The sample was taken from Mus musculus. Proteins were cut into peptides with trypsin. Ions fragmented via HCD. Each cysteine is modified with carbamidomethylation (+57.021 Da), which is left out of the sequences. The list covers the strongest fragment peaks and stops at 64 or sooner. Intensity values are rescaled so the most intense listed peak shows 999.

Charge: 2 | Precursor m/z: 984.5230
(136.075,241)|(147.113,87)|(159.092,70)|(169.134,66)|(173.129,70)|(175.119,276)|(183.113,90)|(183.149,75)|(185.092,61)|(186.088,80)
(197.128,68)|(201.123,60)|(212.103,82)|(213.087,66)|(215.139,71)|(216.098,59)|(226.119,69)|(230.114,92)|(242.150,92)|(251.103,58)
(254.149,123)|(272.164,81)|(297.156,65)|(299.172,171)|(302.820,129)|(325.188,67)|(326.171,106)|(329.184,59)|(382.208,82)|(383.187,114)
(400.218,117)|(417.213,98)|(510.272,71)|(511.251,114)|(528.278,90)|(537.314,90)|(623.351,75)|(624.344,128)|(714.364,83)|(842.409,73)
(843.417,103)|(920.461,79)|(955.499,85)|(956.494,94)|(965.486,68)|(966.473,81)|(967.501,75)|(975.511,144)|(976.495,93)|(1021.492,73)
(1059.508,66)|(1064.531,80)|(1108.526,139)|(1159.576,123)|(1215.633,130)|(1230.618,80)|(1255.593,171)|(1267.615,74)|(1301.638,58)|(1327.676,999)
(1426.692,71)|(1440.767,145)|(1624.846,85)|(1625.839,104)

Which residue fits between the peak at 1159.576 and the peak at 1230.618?
The distance between the peaks is 71.042, which fits the residue mass of alanine (A), 71.037.

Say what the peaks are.
y1 +R at 175.119, y5 at 714.364, y6 +Q at 842.409, y7 +I at 955.499, y9 +GF at 1159.576, y10 +A at 1230.618, y11 +P at 1327.676, y12 +L at 1440.767, y14 +GQ at 1625.839, b2 +QT at 230.114, b4 +LG at 400.218, b5 +Q at 528.278, b2-H2O at 212.103, b2-NH3 at 213.087, b3-H2O at 325.188, b3-NH3 at 326.171, b4-H2O at 382.208, b4-NH3 at 383.187, b5-H2O at 510.272, b5-NH3 at 511.251, b6-H2O at 623.351, b6-NH3 at 624.344, prec-H2O 2+ at 975.511, internal-GQ at 186.088, internal-TL-H2O at 197.128, internal-TL at 215.139, internal-PAG at 226.119, internal-QL at 242.150, internal-LGQ at 299.172, Y immonium at 136.075, y7 M+1 at 956.494

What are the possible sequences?
QTLGQLPAGFIQYFTQR 99%

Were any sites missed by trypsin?
No, none.

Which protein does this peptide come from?
Serine/threonine-protein kinase/endoribonuclease IRE2 (Ern2, Q9Z2E3), residues 856 to 872.